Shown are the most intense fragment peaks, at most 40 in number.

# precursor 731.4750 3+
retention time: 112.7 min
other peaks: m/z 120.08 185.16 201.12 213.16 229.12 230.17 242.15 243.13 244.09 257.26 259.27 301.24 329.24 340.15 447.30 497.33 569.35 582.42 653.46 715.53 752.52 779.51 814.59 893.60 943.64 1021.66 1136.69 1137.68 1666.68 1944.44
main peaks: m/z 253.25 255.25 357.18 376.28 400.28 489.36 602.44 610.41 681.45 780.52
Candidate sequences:
  (tmt)-VAPLAVLQDLEVLLLK(tmt) (prob. 99%)
Modifications: a TMT 6/10/11-plex tag on the N-terminus and a TMT 6/10/11-plex tag on K16
Elemental formula: C98[13C]8H184N20[15N]2O26
Precursor error: +3.2 ppm
From protein: ARM repeat superfamily protein (KIW84_020607, A0A9D4Y5J2)
Organism: Pisum sativum
Neutral mass: 2191.403 Da
Ions assigned:
- 376.28: y1
- 489.36: y2
- 602.44: y3
- 715.53: y4
- 814.59: y5
- 943.64: y6
- 329.24: b1
- 400.28: b2
- 497.33: b3
- 610.41: b4
- 681.45: b5
- 780.52: b6
- 893.60: b7
- 1021.66: b8
- 1136.69: b9
- 301.24: a1
- 582.42: a4
- 653.46: a5
- 752.52: a6
- 185.16: int VL-28
- 201.12: int DL-28
- 213.16: int VL
- 229.12: int DL
- 242.15: int LQ
- 243.13: int LE
- 244.09: int QD
- 357.18: int LQD
- 230.17: intact tag

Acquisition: The sample derives from Lathyrus oleraceus subsp. oleraceus. Sample conditions: material: seed protein isolate. Enzyme: trypsin. Run on Q Exactive.